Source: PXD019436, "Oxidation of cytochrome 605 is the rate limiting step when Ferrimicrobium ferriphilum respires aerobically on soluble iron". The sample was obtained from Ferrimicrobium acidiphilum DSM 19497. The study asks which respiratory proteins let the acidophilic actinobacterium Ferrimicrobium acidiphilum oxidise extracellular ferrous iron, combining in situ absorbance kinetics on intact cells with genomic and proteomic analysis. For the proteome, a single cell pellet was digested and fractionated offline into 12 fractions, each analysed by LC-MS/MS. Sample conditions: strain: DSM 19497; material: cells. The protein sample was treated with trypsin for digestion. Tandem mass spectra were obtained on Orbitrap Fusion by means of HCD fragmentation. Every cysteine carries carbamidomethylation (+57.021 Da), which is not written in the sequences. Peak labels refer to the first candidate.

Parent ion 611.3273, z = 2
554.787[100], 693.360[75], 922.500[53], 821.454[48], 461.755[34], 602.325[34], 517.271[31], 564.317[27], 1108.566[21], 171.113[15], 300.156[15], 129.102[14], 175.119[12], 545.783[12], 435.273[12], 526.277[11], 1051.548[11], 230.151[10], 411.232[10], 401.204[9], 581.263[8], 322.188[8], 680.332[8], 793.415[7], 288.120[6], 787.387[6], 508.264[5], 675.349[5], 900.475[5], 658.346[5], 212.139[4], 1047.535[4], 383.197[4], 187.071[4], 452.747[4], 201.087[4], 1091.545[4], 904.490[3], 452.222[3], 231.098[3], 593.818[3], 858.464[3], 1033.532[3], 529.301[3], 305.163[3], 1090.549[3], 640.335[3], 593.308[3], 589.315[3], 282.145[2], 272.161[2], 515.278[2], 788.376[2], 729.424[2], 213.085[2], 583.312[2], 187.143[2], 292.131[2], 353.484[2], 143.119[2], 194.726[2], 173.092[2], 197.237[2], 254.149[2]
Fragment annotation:
175.119: y1
322.188: y2
435.273: y3
564.317: y4
693.360: y5
821.454: y6
411.232: y6 2+
922.500: y7
461.755: y7 2+
1051.548: y8
526.277: y8 2+
1108.566: y9
554.787: y9 2+
171.113: b2
300.156: b3
401.204: b4
529.301: b5
658.346: b6
787.387: b7
900.475: b8
1047.535: b9
305.163: y2-NH3
675.349: y5-H2O
904.490: y7-H2O
452.747: y7-H2O 2+
1033.532: y8-H2O
517.271: y8-H2O 2+
1090.549: y9-H2O
1091.545: y9-NH3
545.783: y9-H2O 2+
282.145: b3-H2O
383.197: b4-H2O
640.335: b6-H2O
143.119: a2
272.161: a3
602.325: precursor-H2O 2+
187.071: int. GE
212.139: int. TK-H2O
230.151: int. TK
231.098: int. ET
288.120: int. GET
Peptide: LGETKEELFR (99%)
PTMs: none
Elemental formula: C54H88N14O18
Explained intensity: 88%
Protein: Large ribosomal subunit protein uL29 (rpmC, A0A0D8FWY2)
Residues: 19-28
Protein's organism: Ferrimicrobium acidiphilum
Measured neutral mass: 1220.640 Da
Order taken from the database: none